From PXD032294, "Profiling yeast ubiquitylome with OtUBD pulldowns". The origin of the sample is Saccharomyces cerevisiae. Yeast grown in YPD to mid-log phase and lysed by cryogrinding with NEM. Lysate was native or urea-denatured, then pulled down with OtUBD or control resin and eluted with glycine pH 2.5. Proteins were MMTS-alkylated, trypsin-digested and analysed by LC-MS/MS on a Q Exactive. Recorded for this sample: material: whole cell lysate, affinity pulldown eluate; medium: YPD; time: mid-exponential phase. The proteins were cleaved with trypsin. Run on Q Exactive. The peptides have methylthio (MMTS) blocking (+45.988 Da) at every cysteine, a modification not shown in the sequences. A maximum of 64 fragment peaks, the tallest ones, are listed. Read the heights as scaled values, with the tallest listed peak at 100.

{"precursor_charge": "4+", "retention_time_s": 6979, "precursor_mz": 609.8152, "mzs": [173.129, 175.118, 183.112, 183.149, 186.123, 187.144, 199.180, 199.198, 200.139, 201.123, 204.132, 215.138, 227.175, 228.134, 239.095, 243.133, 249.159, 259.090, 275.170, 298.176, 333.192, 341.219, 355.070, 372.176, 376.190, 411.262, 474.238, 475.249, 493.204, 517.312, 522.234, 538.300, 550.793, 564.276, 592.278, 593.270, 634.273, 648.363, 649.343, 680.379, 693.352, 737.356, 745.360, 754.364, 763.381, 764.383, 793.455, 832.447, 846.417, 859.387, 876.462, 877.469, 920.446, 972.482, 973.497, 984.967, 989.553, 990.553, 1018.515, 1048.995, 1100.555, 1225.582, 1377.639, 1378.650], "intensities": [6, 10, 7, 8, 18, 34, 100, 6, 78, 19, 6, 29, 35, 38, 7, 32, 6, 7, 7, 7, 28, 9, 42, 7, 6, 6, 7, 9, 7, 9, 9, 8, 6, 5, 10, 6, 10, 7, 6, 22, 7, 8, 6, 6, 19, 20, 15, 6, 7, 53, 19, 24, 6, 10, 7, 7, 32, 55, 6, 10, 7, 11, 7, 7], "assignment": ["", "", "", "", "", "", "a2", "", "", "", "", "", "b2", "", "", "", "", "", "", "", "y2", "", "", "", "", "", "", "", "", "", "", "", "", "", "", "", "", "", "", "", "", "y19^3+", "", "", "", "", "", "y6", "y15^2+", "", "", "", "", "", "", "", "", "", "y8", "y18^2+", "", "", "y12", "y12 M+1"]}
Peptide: LIIEEFGKEGNSTGEKIEEWK, 90%
Modified residues: none
Chemical formula: C109H170N26O37
Calculated mass: 2435.2220 Da
Mass error: +4.0 ppm
Intensity explained: 21%
Bonds covered: 7 of 20
Species: Saccharomyces cerevisiae
Order not fixed by the main ion series: E4-F6, G7-E9, G10-T13, G14-E15, K16-E19, W20-K21